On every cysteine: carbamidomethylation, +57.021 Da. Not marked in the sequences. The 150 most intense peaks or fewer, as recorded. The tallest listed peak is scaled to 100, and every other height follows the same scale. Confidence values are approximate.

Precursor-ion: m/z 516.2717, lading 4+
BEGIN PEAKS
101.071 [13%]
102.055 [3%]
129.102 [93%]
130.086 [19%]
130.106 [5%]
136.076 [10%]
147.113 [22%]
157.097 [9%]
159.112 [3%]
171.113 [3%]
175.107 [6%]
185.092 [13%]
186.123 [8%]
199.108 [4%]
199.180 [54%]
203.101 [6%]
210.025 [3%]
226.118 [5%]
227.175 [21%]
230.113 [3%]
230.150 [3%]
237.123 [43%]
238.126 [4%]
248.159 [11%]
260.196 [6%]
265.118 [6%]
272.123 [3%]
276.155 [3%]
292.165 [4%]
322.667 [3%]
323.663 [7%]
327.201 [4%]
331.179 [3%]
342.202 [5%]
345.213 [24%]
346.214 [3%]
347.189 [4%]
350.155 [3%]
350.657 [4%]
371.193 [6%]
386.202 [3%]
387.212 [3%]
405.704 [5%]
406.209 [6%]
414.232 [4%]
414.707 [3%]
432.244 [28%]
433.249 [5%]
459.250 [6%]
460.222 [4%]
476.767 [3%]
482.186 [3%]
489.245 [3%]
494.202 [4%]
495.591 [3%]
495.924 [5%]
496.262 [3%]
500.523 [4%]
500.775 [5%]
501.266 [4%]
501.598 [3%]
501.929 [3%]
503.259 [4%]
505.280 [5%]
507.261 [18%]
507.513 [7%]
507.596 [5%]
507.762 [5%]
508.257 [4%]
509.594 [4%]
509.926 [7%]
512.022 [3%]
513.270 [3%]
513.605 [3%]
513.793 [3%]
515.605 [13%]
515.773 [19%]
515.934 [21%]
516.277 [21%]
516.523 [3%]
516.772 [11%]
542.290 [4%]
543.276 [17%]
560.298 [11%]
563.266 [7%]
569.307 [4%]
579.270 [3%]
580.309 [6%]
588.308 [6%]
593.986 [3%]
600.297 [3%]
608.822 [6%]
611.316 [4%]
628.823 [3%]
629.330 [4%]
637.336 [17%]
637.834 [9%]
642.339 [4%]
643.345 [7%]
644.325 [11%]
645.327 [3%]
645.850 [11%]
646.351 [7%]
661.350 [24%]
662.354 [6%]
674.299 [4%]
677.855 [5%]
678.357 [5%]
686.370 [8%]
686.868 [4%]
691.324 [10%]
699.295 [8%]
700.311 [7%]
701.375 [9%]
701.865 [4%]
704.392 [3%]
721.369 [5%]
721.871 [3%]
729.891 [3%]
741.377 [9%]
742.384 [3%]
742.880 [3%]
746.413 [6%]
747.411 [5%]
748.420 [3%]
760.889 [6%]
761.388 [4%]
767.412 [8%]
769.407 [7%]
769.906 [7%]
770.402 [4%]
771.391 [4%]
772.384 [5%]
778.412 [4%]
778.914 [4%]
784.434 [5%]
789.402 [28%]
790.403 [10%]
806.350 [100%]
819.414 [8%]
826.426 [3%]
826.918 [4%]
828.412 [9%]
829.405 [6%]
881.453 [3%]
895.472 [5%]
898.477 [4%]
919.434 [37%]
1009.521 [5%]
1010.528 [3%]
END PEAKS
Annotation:
101.071	Q immonium
129.102	y(1)-H2O
130.086	y(1)-NH3
130.106	y(1)-H2O M+1
136.076	Y immonium
147.113	y(1)
230.150	y(2)-H2O
237.123	a(2)
238.126	a(2) M+1
248.159	y(2)
265.118	b(2)
322.667	y(6)-NH3^2
327.201	y(3)-H2O
331.179	y(6)^2
345.213	y(3)
346.214	y(3) M+1
386.202	y(7)-H2O^2
387.212	b(10)^3
406.209	int YKN
414.232	y(4)-H2O
432.244	y(4)
433.249	y(4) M+1
489.245	b(4)-H2O
503.259	int YKNP
507.261	b(4)
542.290	y(5)-H2O
543.276	y(5)-NH3
560.298	y(5)
580.309	b(10)^2
608.822	b(11)^2
628.823	b(12)-NH3^2
629.330	b(12)-NH3^2 M+1
637.336	b(12)^2
637.834	b(12)^2 M+1
643.345	y(6)-H2O
644.325	y(6)-NH3
645.327	y(6)-NH3 M+1
661.350	y(6)
662.354	y(6) M+1
677.855	y(13)-NH3^2
678.357	y(13)-NH3^2 M+1
686.370	y(13)^2
686.868	y(13)^2 M+1
721.369	y(14)-NH3^2
721.871	y(14)-NH3^2 M+1
729.891	y(14)^2
769.407	y(15)-H2O^2
769.906	y(15)-H2O^2 M+1
770.402	y(15)-H2O^2 M+2
771.391	y(7)-H2O
772.384	y(7)-NH3
778.412	y(15)^2
778.914	y(15)^2 M+1
789.402	y(7)
790.403	y(7) M+1
826.426	y(16)-H2O^2
826.918	y(16)-NH3^2
828.412	y(8)-H2O
829.405	y(8)-NH3
Potential peptides:
1) TYKNPSLRAQGGQTQSPTK | high
Explained intensity: 46%; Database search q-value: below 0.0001; Protein: Adenylyl cyclase-associated protein 2 (CAP2, P40123); Protein positions: 286-304; Taxon: Homo sapiens; Neutral mass: 2061.058 Da
Likely co-fragmented peptide: ILDQSEAEK (2+), giving b(2) 227.175, y(2) 276.155, b(3) 342.202, y(3) 347.189, y(5) 563.266, y(6) 691.324, y(7) 806.350, y(8) 919.434

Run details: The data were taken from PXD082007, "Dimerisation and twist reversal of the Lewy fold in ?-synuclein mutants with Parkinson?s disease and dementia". Species: Homo sapiens. Sample conditions: material: brain; extract: sarkosyl-insoluble fraction; clinical group: Parkinson's disease; method: label-free LC-MS/MS, Q Exactive Plus. Enzyme: trypsin. Fragmentation: HCD.